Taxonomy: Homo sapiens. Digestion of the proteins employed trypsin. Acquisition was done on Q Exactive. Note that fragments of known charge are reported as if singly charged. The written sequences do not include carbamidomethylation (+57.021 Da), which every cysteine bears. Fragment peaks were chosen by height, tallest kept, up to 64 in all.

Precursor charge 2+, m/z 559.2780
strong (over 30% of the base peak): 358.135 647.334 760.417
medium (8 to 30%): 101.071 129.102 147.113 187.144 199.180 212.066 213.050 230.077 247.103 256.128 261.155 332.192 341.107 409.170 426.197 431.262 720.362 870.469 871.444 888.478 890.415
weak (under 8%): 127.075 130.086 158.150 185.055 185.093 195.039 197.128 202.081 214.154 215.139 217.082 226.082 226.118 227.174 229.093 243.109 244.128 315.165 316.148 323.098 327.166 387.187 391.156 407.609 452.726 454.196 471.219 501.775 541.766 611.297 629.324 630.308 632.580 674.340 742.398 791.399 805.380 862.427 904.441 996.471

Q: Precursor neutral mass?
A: From (m/z − 1.00728) × 2 we get 1116.541 Da.

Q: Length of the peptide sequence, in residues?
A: 10 residues.

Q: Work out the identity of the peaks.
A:
101.071 → immonium Q
129.102 → y1-H2O
130.086 → y1-NH3
147.113 → y1
202.081 → a2
212.066 → b2-H2O
213.050 → b2-NH3
217.082 → internal-SE
230.077 → b2
243.109 → internal-NQ
244.128 → y2-NH3
261.155 → y2
315.165 → y3-NH3
316.148 → internal-SEV
332.192 → y3
341.107 → b3-NH3
358.135 → b3
387.187 → internal-SEVA
431.262 → y4
454.196 → b4-NH3
471.219 → b4
629.324 → y6-H2O
630.308 → y6-NH3
647.334 → y6
760.417 → y7
870.469 → y8-H2O
871.444 → y8-NH3
888.478 → y8

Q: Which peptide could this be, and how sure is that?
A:
#1 DNQLSEVANK, secure